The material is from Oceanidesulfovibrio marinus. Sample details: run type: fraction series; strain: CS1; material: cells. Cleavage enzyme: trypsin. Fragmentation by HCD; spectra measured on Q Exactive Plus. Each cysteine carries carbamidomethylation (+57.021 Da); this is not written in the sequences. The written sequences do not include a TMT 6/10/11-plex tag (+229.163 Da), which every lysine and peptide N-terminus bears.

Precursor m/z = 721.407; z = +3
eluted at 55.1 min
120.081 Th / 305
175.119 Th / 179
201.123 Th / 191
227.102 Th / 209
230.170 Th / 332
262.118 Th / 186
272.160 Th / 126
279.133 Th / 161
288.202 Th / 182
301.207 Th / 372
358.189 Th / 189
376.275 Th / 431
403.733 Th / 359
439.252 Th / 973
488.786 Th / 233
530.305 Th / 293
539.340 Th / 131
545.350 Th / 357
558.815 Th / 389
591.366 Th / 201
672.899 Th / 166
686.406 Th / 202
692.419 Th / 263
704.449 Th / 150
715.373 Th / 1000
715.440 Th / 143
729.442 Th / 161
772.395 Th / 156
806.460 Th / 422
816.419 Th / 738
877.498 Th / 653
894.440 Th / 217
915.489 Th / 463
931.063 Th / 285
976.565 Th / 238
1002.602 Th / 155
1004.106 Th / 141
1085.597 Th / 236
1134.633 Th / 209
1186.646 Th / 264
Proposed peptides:
1. TTLFNAVTGLVTPSGGEIR | 99%
Modified residues: only the fixed ones; Calculated mass: 2161.1946 Da; Share of listed intensity explained: 54%; Cleavages seen: 12 of 18; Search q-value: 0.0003; Protein: ABC transporter ATP-binding protein (livG, A0A6P1ZK91); Residues: 45-63; Protein's organism: Oceanidesulfovibrio marinus; Measured neutral mass: 2161.199 Da; Order taken from the database: T1-L3, P13-E17
Peak labels: 715.373 = y7 | 816.419 = y8 | 877.498 = b6 | 915.489 = y9 | 806.460 = b5 | 545.350 = b3 | 230.170 = tag ion | 120.081 = imm F | 1186.646 = y12 | 692.419 = b4 | 976.565 = b7 | 1085.597 = y11 | 1134.633 = b9 | 201.123 = int VT | 358.189 = y7²⁺ | 262.118 = int FN | 288.202 = y2 | 175.119 = y1 | 272.160 = int AVT